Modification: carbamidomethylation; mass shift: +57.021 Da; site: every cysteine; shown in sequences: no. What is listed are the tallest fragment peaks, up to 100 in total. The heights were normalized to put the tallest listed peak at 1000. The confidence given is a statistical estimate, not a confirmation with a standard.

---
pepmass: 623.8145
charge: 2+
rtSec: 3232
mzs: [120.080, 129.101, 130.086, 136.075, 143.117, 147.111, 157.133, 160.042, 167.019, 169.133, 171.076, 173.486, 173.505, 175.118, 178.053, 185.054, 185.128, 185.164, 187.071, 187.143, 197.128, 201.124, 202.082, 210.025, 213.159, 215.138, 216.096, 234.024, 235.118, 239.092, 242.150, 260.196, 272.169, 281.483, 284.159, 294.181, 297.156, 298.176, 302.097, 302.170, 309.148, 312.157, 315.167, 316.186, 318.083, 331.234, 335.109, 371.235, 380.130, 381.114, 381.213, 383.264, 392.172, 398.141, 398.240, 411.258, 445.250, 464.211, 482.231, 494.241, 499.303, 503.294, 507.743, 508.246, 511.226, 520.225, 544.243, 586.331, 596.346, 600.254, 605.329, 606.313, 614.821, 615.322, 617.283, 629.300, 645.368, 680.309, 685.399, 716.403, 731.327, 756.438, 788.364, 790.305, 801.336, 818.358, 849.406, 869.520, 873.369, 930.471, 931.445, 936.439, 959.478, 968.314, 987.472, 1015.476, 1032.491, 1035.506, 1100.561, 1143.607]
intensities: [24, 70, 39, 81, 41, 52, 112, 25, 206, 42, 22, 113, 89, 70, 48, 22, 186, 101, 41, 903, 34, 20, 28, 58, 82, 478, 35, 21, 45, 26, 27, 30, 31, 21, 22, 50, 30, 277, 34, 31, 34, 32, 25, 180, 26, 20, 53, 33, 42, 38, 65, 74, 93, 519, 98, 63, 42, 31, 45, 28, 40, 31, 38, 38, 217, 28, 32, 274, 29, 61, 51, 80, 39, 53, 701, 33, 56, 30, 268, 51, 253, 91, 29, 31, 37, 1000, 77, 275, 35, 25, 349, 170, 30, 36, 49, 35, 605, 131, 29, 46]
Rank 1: TLTISNPQGCR (high, 99%)
Modifications: only the fixed ones
Formula: C50H87N17O18S
Calculated mass: 1245.6136 Da
Share of listed intensity explained: 52%
Bond coverage: 8 of 10
Source protein: Interferon regulatory factor 5 (Irf5, P56477)
Protein positions: 262-272
Organism: Mus musculus
Order not fixed by the main ion series: T1-L2, G9-C10
Peaks accounted for: 175.118 is y1; 187.143 is a2; 197.128 is b2-H2O; 201.124 is int(IS); 202.082 is int(SN); 215.138 is b2; 284.159 is int(TIS-H2O); 297.156 is int(ISN-H2O); 298.176 is b3-H2O; 302.170 is int(TIS); 309.148 is y5(2+); 315.167 is int(ISN); 316.186 is b3; 392.172 is y3; 411.258 is b4-H2O; 507.743 is y9-H2O(2+); 508.246 is y9-H2O(2+)+i; 520.225 is y4; 600.254 is y5-NH3; 614.821 is prec-H2O(2+); 615.322 is prec-H2O(2+)+i; 617.283 is y5; 731.327 is y6; 801.336 is y7-NH3; 818.358 is y7; 931.445 is y8; 1015.476 is y9-NH3; 1032.491 is y9

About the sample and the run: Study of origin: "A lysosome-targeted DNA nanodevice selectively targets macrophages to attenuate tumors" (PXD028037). In terms of species, the sample is from Mus musculus. Enzyme: trypsin. Fragmentation was carried out by HCD, with Orbitrap Fusion Lumos as the instrument.